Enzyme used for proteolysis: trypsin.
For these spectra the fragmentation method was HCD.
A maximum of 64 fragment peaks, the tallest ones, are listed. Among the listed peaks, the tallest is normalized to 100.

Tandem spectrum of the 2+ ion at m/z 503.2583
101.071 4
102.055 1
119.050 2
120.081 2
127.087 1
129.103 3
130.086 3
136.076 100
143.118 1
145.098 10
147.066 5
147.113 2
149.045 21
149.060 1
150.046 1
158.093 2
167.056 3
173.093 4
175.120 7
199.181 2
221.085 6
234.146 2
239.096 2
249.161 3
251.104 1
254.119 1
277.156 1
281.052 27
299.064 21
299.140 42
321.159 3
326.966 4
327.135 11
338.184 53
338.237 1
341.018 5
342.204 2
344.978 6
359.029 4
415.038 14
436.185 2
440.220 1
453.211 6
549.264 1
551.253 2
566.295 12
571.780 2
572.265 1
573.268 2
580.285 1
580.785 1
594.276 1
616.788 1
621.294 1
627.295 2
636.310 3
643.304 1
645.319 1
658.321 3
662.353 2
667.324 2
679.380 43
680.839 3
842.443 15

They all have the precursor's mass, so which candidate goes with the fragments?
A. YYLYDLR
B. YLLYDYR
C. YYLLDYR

The answer is C. The b and y ion matches total 6 for A, 5 for B and 8 for C.

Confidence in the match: confident
Fragment ions:
* 136.076 = imm. Y
* 338.184 = y(2)
* 679.380 = y(5)
* 299.140 = a(2)
* 842.443 = y(6)
* 566.295 = y(4)
* 327.135 = b(2)
* 175.120 = y(1)
* 453.211 = y(3)
* 249.161 = internal YL-CO
* 321.159 = y(2)-NH3
* 436.185 = y(3)-NH3
* 342.204 = internal LLD
* 662.353 = y(5)-NH3
* 158.093 = y(1)-NH3
* 549.264 = y(4)-NH3
* 277.156 = internal YL
* 440.220 = b(3)